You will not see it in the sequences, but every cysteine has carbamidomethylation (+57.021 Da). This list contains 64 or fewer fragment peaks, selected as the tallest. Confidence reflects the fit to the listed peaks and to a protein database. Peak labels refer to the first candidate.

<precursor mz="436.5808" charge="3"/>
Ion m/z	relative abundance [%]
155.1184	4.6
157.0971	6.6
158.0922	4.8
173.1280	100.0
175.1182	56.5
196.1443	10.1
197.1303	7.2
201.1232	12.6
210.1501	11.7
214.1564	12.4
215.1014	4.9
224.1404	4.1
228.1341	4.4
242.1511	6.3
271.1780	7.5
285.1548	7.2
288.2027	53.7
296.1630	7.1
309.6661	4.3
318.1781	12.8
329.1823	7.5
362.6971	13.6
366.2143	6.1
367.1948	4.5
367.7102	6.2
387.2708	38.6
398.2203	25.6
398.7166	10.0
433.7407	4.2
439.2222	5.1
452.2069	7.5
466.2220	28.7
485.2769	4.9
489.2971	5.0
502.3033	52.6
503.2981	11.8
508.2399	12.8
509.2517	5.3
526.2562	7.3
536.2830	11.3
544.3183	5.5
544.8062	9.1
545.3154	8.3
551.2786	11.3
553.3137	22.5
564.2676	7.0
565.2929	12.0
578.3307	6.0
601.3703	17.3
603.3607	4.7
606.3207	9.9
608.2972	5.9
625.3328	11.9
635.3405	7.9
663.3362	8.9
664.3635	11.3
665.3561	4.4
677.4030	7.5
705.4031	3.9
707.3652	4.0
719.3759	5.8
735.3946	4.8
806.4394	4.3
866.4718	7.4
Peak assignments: a2 = 173.13; y1 = 175.12; y2 = 288.20; y3 = 387.27; y7++ = 398.22; y6++ = 362.70; y4-H2O = 508.24; b2 = 201.12; internal-QI-CO = 214.16; y5 = 625.33; y2-NH3 = 271.18; b3 = 329.18; y8 = 866.47; y4 = 526.26; internal-QI = 242.15; y5-NH3 = 608.30; y1-NH3 = 158.09; internal-VQ = 228.13; y8++ = 433.74; y6-NH3 = 707.37
Top hit: TVQIAAVVDVIR with an aluminium ion in place of three protons (+23.958 Da); the site is not settled [probable]
Protein match: Prolactin-inducible protein (PIP, P12273)
Location: 107-118
Species: Homo sapiens
Measured neutral mass: 1306.721 Da

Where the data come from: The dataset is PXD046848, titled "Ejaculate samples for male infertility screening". The sample was prepared from Homo sapiens. The study compares the proteome of whole ejaculate with the proteomes of seminal plasma and spermatozoa separated from the same ejaculate. The aim is to judge whether ejaculate can serve as a simple specimen for protein markers of male fertility. Semen came from three healthy normozoospermic fertile donors; each fraction was measured by label-free shotgun proteomics with technical replicate injections. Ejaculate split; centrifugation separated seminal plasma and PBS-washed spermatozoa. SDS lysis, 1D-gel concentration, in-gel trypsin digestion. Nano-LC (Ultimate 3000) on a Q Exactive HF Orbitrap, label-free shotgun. The sample: material: whole ejaculate; clinical group: healthy normozoospermic fertile. Cleaved with trypsin. Spectra from Q Exactive HF.